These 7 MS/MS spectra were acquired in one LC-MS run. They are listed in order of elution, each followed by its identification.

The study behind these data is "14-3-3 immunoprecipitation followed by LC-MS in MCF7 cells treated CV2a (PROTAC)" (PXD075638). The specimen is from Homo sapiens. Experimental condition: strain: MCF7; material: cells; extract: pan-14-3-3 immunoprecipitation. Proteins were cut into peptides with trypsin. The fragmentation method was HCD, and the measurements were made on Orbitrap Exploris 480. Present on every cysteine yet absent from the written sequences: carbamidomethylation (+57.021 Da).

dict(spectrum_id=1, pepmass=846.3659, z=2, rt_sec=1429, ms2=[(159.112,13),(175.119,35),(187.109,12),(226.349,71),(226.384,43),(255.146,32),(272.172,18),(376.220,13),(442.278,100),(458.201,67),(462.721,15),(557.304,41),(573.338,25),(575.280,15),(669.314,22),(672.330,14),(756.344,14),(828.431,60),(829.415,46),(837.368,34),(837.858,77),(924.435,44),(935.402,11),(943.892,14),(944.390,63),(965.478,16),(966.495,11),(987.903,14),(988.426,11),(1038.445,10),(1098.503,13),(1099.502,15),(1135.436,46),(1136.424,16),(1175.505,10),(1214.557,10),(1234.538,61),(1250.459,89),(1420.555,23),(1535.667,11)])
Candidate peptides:
1. RGEDAGMSSEDDGLPR, probability 90%
Peak labels:
y1: 175.119
y2: 272.172
y4: 442.278
y5: 557.304
y6: 672.330
y12: 1234.538
b4: 458.201
b11: 1135.436
b12: 1250.459
b14: 1420.555
y2-NH3: 255.146
p-H2O 2+: 837.368
p-NH3 2+: 837.858

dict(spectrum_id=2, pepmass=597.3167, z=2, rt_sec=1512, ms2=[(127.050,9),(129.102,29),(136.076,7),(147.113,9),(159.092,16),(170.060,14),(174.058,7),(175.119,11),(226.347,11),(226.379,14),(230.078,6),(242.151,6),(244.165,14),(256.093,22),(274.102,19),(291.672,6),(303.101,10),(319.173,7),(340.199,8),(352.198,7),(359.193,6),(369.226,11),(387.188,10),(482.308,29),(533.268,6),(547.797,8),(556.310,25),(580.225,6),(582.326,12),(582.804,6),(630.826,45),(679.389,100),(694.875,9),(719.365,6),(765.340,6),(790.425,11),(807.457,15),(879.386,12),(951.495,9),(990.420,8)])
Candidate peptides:
1. GSEIQPPPVNR, probability 99%
Peak labels:
y1: 175.119
y5 2+: 291.672
y6: 679.389
y6 2+: 340.199
b3: 274.102
b4: 387.188
y7-NH3: 790.425
b2-H2O: 127.050
b3-H2O: 256.093
a4: 359.193

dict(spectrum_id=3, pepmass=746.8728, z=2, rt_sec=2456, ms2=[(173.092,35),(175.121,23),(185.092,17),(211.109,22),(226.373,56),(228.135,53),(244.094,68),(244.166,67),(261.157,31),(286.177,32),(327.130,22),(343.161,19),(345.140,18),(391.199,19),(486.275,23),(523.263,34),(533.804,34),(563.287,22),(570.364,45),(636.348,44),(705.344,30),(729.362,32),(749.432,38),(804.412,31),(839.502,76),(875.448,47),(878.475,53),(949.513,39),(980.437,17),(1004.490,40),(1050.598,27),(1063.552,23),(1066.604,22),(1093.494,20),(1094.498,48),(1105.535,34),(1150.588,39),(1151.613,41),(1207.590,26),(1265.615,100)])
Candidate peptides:
1. VQDSNAEILANYR, probability 99%
Peak labels:
y1: 175.121
y4: 523.263
y5: 636.348
y6: 749.432
y7: 878.475
y8: 949.513
y9: 1063.552
y10: 1150.588
y11: 1265.615
b2: 228.135
b3: 343.161
b2-NH3: 211.109

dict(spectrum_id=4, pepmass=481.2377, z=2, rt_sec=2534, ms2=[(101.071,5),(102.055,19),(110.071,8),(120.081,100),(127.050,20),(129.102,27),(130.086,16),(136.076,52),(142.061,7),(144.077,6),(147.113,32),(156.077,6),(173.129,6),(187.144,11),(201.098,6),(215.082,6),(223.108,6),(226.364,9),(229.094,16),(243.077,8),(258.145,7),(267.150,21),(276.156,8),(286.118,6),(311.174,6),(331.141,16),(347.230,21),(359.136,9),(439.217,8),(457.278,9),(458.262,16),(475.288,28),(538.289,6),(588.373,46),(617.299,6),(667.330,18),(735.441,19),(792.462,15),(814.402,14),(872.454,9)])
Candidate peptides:
1. FFEVYEK, probability 99%
Peak labels:
y1: 147.113
y2: 276.156
y3: 439.217
y4: 538.289
y5: 667.330
y6: 814.402
y1-H2O: 129.102
y1-NH3: 130.086
y2-H2O: 258.145
a2: 267.150
immonium E: 102.055
immonium F: 120.081
immonium Y: 136.076

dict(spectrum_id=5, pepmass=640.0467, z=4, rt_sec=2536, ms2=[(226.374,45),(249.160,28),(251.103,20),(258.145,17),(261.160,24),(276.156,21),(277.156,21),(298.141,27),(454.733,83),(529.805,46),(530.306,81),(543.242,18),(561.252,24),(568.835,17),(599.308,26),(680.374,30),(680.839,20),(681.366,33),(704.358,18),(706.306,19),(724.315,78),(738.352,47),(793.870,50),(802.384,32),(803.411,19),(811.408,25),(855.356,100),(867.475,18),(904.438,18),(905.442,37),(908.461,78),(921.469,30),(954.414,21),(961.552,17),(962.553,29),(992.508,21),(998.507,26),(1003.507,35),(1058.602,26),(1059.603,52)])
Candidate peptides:
1. KSEESYMVQDYAQMNHIQVEK, probability 99%
Peak labels:
y2: 276.156
y7: 867.475
y8: 998.507
y10 2+: 599.308
y11 2+: 680.839
y12 2+: 738.352
y13 2+: 802.384
b5: 561.252
b6: 724.315
b7: 855.356
b8: 954.414
y2-H2O: 258.145
y13-NH3 2+: 793.870
b5-H2O: 543.242
b6-H2O: 706.306

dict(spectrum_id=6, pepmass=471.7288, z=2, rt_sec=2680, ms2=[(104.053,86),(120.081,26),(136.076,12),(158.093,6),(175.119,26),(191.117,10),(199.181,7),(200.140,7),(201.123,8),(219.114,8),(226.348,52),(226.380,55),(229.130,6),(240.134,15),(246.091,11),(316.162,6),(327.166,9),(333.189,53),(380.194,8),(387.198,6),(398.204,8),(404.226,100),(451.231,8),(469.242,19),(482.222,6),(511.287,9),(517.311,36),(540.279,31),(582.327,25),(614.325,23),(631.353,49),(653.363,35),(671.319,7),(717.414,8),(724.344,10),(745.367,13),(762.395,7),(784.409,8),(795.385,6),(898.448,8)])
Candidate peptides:
1. FAEIFCR, probability 90%
Peak labels:
y1: 175.119
y3: 482.222
y5: 724.344
y6: 795.385
b2: 219.114
y1-NH3: 158.093
a2: 191.117
immonium F: 120.081
Probable second peptide in the scan: IPAASAAAMNLASAR (3+), giving y3 333.189, y4 404.226, b6 511.287, y5 517.311, b7 582.327, y6 631.353, b8 653.363, y7 762.395, b9 784.409, b10 898.448

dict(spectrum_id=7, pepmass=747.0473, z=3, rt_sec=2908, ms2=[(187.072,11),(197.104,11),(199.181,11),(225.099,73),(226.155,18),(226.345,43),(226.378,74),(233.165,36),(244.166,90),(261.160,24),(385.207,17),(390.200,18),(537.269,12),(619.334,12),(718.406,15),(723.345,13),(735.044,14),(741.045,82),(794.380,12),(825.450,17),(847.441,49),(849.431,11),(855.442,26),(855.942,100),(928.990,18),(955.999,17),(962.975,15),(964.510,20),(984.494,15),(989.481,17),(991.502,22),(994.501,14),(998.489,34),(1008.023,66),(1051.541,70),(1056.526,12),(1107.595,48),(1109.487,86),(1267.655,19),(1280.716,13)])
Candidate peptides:
1. HSSASFENVWLRPGELGGAPK, probability 90%
Peak labels:
y2: 244.166
y9: 825.450
y12: 1280.716
y17 2+: 928.990
y18 2+: 964.510
y19 2+: 1008.023
y20 2+: 1051.541
b2: 225.099
b18 2+: 962.975
b19 2+: 998.489
y2-H2O: 226.155
y18-NH3 2+: 955.999
b19-H2O 2+: 989.481
a2: 197.104
p-H2O 3+: 741.045
int GE: 187.072